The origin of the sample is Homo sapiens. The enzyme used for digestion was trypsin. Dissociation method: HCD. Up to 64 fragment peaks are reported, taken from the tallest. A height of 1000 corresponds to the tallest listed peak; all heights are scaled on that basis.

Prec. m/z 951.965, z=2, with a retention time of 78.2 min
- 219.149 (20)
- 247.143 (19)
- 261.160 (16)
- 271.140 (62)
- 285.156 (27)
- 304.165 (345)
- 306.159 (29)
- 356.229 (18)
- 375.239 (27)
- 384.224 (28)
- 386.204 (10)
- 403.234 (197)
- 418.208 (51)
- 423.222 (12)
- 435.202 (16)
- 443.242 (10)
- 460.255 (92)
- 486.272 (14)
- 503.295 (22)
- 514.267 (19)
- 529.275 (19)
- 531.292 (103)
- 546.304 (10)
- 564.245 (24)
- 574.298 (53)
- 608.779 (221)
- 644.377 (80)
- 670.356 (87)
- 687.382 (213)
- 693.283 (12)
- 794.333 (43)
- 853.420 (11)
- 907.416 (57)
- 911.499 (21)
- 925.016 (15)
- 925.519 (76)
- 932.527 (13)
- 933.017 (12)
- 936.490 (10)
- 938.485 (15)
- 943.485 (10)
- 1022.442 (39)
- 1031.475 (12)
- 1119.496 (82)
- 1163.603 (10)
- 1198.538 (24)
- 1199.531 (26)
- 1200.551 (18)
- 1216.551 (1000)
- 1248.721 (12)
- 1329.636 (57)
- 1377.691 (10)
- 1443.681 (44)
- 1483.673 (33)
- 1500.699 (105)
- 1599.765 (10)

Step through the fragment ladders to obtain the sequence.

With a charge of 2+, the precursor at m/z 951.965 amounts to 1901.915 Da as a neutral molecule.

y ladder from the C-terminus, baseline water + proton = 19.018:
y2 306.159: +287.141 = a gap that may be M + R, or T + W (this step gives no order)
y3 435.202: +129.043 = E
y4 564.245: +129.043 = E
y5 693.283: +129.038 = E
y6 794.333: +101.050 = T
y7 907.416: +113.083 = L/I
y8 1022.442: +115.026 = D
y9 1119.496: +97.054 = P
y10 1216.551: +97.055 = P
y11 1329.636: +113.085 = L/I
y12 1443.681: +114.045 = N
y13 1500.699: +57.018 = G
y14 1599.765: +99.066 = V
Subtracting the last y ion from MH+: 303.16 = a gap that may be F + R (this step gives no order)

Reading the b ions from the N-terminus, with a proton (1.007) as the start:
b2 304.165: +303.158 = a gap that may be F + R (this step gives no order)
b3 403.234: +99.069 = V
b4 460.255: +57.021 = G
b5 574.298: +114.043 = N
b6 687.382: +113.084 = L/I

The steps fix [303.158]VGNLPPDLTEEE[287.141], where a mass stands for residues that they leave open. L = Leu or Ile.

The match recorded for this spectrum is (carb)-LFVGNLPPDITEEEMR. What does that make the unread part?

303.158 = (carb)-LF (calculated 303.158)
287.141 = MR (calculated 287.142)
The whole peptide comes to 1901.919 Da, against 1901.915 measured.

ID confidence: confident, 99%
Fragment assignments:
int. FV-CO	219.15
int. FV	247.14
int. VGN	271.14
int. GNL	285.16
b2	304.17
y2	306.16
a3	375.24
int. VGNL	384.22
b3	403.23
int. FVGN	418.21
int. LPPD	423.22
y3	435.20
b4	460.26
a5	546.30
y4	564.25
b5	574.30
y10++	608.78
b6-NH3	670.36
b6	687.38
y5	693.28
y6	794.33
y7	907.42
y8	1022.44
y9	1119.50
y10-H2O	1198.54
y10-NH3	1199.53
y10	1216.55
y11	1329.64
y12	1443.68
y13-NH3	1483.67
y13	1500.70
y14	1599.77